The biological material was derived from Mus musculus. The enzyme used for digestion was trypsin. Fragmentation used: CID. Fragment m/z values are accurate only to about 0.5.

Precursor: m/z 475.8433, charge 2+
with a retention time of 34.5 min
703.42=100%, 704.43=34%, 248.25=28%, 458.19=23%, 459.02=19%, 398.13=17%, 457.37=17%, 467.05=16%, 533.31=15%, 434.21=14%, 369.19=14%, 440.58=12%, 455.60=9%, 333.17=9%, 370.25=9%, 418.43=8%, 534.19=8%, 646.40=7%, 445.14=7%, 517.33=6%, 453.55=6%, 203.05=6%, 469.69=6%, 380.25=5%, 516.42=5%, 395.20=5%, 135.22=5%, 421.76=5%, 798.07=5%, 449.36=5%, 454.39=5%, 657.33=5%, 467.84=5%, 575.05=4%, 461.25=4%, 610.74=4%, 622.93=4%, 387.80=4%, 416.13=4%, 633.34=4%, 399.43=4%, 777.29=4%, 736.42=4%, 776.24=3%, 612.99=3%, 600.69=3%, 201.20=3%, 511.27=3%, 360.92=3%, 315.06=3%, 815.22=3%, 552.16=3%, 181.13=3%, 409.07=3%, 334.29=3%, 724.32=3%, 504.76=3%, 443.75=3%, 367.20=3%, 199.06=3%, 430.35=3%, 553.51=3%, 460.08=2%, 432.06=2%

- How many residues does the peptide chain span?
  Length: 9 residues.

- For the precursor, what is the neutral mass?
  The neutral mass is 949.672 Da, from (m/z − 1.00728) × 2.

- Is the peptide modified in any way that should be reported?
  Modified: yes (a heavy SILAC label on K2 and a heavy SILAC label on K9).

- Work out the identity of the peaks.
  434.21 = y4+ | 533.31 = y5+ +V | 646.40 = y6+ +I | 703.42 = y7+ +G | 248.25 = b2+ +LK[+6.0201] | 517.33 = b5+ +GIV | 467.05 = parent-H2O++ | 704.43 = y7+ M+1

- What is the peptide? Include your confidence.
  1) LK[+6.0201]GIVPLAK[+6.0201] (98%)